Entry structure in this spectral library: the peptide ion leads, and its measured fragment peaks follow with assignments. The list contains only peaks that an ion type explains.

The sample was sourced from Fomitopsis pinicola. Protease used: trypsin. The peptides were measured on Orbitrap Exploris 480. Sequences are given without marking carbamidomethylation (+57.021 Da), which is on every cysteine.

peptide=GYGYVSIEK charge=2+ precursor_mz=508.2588
129.102 (70) y1-H2O
130.086 (19) y1-NH3
136.076 (80) imm(Y)
147.113 (28) y1
193.097 (100) a2
201.124 (5) SI internal
221.092 (16) b2
258.145 (25) y2-H2O
276.156 (10) y2
278.114 (6) b3
389.240 (4) y3
407.193 (5) GYVS internal
476.271 (15) y4
499.250 (6) precursor-H2O²⁺
575.337 (16) y5
738.412 (4) y6
795.424 (37) y7
Confidence: high

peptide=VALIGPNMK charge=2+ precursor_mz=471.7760
129.102 (17) y1-H2O
143.118 (63) a2
147.114 (18) y1
171.113 (85) b2
284.198 (22) b3
489.248 (36) y4
546.268 (100) y5
659.360 (69) y6
Confidence: high